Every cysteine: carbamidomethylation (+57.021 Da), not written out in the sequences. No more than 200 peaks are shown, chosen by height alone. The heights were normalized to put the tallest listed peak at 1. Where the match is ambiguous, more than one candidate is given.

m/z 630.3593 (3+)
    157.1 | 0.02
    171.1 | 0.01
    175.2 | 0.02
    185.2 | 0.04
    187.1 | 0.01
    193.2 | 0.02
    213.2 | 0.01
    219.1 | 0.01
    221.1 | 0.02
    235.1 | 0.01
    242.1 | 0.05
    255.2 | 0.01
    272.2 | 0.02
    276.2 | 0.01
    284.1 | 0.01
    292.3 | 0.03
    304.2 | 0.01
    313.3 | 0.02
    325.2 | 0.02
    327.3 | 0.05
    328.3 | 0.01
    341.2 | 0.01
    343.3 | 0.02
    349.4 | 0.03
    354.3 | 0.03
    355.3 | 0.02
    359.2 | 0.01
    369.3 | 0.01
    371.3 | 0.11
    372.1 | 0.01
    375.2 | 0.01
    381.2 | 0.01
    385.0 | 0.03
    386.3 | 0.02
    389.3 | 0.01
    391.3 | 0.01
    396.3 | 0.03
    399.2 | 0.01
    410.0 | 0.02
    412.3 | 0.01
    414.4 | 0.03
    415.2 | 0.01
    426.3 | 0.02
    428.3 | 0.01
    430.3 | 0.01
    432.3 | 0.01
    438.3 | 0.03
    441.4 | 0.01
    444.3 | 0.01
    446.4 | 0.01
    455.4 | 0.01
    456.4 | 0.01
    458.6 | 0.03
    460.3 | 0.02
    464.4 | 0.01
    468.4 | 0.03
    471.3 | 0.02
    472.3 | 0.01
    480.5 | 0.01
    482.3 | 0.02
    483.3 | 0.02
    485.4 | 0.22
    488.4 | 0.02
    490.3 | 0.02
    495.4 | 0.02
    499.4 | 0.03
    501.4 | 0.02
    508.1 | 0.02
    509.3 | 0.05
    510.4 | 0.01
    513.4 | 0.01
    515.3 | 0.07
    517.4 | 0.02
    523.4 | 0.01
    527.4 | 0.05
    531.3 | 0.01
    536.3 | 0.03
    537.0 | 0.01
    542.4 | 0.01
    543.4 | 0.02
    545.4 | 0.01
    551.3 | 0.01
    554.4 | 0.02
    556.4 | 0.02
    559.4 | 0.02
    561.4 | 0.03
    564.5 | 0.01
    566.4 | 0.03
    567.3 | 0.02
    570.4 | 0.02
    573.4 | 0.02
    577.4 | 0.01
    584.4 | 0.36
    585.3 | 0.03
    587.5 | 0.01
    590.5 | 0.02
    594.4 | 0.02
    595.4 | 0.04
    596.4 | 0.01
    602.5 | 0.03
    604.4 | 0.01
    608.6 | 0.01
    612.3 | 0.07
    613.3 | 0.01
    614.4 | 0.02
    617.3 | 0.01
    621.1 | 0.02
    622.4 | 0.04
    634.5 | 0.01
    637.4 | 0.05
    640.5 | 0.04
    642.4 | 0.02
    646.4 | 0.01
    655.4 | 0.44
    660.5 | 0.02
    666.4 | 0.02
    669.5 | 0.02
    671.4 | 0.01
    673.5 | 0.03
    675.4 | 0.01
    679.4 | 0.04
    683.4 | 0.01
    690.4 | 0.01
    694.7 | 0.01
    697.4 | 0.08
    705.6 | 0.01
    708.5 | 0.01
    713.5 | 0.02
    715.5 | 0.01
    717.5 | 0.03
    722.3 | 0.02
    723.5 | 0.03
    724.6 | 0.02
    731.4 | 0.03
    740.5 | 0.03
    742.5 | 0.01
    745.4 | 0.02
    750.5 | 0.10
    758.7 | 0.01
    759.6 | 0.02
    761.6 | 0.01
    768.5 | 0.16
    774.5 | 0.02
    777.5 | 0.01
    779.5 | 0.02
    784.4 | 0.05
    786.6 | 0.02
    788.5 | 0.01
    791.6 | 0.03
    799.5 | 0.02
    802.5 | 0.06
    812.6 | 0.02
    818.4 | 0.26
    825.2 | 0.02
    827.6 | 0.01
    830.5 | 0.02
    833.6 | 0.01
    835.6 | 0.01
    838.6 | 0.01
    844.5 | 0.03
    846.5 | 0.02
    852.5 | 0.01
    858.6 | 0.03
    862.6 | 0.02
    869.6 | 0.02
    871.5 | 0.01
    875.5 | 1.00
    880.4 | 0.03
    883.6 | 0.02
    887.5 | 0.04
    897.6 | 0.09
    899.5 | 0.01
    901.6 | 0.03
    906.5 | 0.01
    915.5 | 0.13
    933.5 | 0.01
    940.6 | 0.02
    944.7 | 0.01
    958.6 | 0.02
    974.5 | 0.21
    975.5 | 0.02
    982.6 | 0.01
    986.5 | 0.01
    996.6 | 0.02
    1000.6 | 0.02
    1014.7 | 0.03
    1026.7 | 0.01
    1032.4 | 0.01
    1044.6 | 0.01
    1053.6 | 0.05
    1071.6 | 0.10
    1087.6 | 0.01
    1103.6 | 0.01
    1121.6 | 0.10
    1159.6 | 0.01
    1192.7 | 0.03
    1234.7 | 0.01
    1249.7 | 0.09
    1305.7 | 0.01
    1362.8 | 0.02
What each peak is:
185.2  b2
242.1  b3
371.3  y3
372.1  y3 isotope
426.3  b5
485.4  y4
527.4  b6
536.3  b12^2
561.4  y10^2
566.4  y5-H2O
584.4  y5
585.3  y5 isotope
622.4  b7-H2O
637.4  y6-H2O
640.5  b7
655.4  y6
679.4  b8-H2O
697.4  b8
750.5  b9-H2O
768.5  b9
818.4  y7
875.5  y8
897.6  b10-H2O
915.5  b10
974.5  y9
975.5  y9 isotope
996.6  b11-H2O
1014.7  b11
1053.6  b12-H2O
1071.6  b12
1121.6  y10
1192.7  y11
1249.7  y12
1362.8  y13
Sequences that fit:
  IAGIATLGAFVGYAVNPVR 0.99
PTMs: none
Monoisotopic mass: 1888.0571 Da
Precursor error: -0.5 ppm
Backbone bonds with an ion: 14 of 18
Measured neutral mass: 1888.056 Da

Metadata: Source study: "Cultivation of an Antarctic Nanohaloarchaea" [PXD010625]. The sample: run type: fraction series; organism: Candidatus Nanohaloarchaeum antarcticus with Halorubrum lacusprofundi (enrichment co-culture); material: cells (whole cell protein extract); extract: SDS-PAGE gel slice, in-gel trypsin digest; fraction: gel slice below 52 kDa. The protease here was trypsin. Instrument: Orbitrap Fusion Lumos. Fragment tolerance: 0.5 m/z.